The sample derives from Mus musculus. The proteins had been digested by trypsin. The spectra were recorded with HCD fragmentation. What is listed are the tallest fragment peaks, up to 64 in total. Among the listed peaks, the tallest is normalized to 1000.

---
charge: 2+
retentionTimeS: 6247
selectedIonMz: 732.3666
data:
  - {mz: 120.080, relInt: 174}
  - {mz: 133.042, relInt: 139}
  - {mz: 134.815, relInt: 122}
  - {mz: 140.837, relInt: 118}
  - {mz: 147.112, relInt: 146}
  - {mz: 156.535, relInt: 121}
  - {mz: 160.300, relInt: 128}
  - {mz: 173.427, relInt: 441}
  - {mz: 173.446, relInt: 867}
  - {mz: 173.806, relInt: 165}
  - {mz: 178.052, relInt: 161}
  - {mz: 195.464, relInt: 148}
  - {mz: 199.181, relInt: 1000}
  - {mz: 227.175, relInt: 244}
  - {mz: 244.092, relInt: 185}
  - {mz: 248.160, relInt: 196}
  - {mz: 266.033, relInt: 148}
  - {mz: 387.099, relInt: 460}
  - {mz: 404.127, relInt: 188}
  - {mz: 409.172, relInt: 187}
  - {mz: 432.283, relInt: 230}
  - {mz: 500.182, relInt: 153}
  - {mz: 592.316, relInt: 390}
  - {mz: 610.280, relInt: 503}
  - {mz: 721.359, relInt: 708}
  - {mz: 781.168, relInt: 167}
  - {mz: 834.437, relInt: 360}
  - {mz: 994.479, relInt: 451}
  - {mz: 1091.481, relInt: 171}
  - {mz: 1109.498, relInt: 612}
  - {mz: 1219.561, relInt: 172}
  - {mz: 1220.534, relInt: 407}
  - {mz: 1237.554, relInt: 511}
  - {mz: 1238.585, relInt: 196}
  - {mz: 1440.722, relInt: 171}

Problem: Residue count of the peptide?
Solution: Peptide length = 12 residues.

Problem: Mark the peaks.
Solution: 147.11 = y1, 248.16 = y2, 432.28 = y4, 592.32 = y5, 721.36 = y6, 834.44 = y7, 994.48 = y8, 1109.50 = y9, 1237.55 = y10, 227.18 = b2, 1091.48 = y9-H2O, 1219.56 = y10-H2O, 1220.53 = y10-NH3, 610.28 = y10-H2O++, 199.18 = a2, 244.09 = int. QD, 133.04 = immonium C(cam)

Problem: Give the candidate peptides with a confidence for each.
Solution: LIQDC[+57.0215]LEC[+57.0215]LATK - 99%

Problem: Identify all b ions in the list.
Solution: b2.

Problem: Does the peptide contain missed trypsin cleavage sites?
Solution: Missed sites: 0.

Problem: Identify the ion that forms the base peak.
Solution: It is a2 at m/z 199.181: the first 2 residues (LI), charge 1+, minus CO.